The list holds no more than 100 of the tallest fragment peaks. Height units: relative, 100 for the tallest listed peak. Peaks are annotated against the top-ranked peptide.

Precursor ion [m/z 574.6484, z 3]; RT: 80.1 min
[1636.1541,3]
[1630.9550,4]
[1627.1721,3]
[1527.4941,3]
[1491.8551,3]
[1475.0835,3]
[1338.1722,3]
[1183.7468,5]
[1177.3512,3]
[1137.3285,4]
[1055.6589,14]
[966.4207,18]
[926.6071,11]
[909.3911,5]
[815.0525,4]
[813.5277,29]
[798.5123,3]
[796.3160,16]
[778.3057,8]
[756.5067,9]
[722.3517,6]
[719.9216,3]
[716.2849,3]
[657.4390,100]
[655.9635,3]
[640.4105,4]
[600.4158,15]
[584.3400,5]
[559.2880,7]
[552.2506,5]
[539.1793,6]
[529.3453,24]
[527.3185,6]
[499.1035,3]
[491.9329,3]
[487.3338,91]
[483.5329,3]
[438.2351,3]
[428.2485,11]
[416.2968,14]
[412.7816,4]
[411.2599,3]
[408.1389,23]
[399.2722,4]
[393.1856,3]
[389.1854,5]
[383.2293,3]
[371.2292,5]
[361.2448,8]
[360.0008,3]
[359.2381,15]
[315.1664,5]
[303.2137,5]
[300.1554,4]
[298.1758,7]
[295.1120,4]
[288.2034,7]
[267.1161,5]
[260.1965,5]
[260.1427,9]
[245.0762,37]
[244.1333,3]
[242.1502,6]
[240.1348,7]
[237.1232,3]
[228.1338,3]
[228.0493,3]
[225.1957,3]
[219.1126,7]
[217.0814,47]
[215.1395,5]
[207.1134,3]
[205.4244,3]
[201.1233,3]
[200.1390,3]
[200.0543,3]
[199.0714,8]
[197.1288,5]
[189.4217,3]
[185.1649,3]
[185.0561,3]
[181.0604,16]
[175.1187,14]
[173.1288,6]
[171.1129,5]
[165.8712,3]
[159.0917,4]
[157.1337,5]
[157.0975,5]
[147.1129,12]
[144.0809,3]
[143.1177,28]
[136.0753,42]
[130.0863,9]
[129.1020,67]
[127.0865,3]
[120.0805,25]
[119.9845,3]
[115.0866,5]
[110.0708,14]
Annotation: y1 +K at 147.1129 | y2 +R at 303.2137 | y3 +L at 416.2968 | y4 +A at 487.3338 | y5 +I at 600.4158 | y6 +G at 657.4390 | y7 +V at 756.5067 | y8 +G at 813.5277 | y9 +L at 926.6071 | y10 +E at 1055.6589 | y11 +K at 1183.7468 | b2 +DE at 245.0762 | b3 +Y at 408.1389 | b4 +M at 539.1793 | b6 +KE at 796.3160 | b7 +L at 909.3911 | b8 +G at 966.4207 | y1-18 at 129.1020 | y1-17 at 130.0863 | y3-17 at 399.2722 | y3-17^2 at 200.1390 | y6-17 at 640.4105 | b6-18 at 778.3057 | a2 at 217.0814 | internal LG-28 at 143.1177 | internal GV at 157.0975 | internal LG at 171.1129 | internal GIA at 242.1502 | internal MK at 260.1427 | internal YM-28 at 267.1161 | internal YM at 295.1120 | internal ELG at 300.1554 | internal KEL at 371.2292 | internal MKE at 389.1854 | internal KELG at 428.2485 | internal EYMK at 552.2506 | immonium Y at 136.0753
Sequence: DEYMKELGVGIALRK
ID confidence: near certain, 99%
Modifications: none | Formula: C76H128N20O23S | Calculated mass: 1720.9182 Da | Explained intensity: 67% | Bonds covered: 13 of 14 | From protein: Fatty acid-binding protein 5 (FABP5, Q01469) | Position in protein: 20-34 | Protein's organism: Homo sapiens | Residues whose order the peaks leave open: D1-E2

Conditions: The sample under study is from Homo sapiens. Sample details: clinical group: histologically normal; time: adult; material: rectum; extract: basic reversed-phase peptide fractionation; method: basic reversed-phase fractionation, LTQ Orbitrap Elite; fraction: 04. The experiment used HCD for fragmentation.